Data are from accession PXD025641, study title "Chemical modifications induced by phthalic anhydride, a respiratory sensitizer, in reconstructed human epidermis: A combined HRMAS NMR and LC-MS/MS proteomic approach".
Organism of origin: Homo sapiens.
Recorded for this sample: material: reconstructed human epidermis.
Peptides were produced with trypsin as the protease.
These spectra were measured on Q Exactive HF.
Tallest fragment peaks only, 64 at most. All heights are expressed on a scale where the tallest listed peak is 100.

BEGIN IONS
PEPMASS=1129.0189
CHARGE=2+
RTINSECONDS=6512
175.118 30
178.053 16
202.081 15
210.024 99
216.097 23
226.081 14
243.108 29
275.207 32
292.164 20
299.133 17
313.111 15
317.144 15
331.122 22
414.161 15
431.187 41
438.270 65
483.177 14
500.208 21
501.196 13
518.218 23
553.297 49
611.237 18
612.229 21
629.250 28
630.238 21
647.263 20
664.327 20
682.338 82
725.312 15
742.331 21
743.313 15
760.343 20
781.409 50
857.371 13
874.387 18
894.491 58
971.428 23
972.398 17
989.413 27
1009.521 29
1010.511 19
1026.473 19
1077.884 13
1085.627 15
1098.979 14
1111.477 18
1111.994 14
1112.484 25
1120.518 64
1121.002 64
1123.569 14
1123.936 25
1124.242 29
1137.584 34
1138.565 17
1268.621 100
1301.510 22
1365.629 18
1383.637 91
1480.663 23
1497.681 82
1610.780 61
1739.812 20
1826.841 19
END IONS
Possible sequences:
1) TSQNSELNN[Deamidated]MQDLVEDYKK (confidence 99%)
Molecular formula: C93H149N25O38S
Cleavages seen: 15 of 18
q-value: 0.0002
Protein match: Keratin, type II cytoskeletal 2 epidermal (KRT2, P35908)
Position in protein: 248-266
Stretches of unproven order: T1-Q3
Fragment assignments:
202.081: NS internal
216.097: SQ internal
243.108: QN internal
275.207: y2
292.164: YK internal
299.133: b3-H2O
313.111: NSE-H2O internal
317.144: b3
331.122: NSE internal
414.161: b4-NH3
431.187: b4
438.270: y3
500.208: b5-H2O
501.196: b5-NH3
518.218: b5
553.297: y4
629.250: b6-H2O
630.238: b6-NH3
647.263: b6
664.327: y5-H2O
682.338: y5
742.331: b7-H2O
743.313: b7-NH3
760.343: b7
781.409: y6
874.387: b8
894.491: y7
972.398: b9-NH3
989.413: b9
1009.521: y8
1026.473: y17-NH3(2+)
1137.584: y9
1268.621: y10
1365.629: y11-H2O
1383.637: y11
1480.663: y12-NH3
1497.681: y12
1610.780: y13
1739.812: y14
1826.841: y15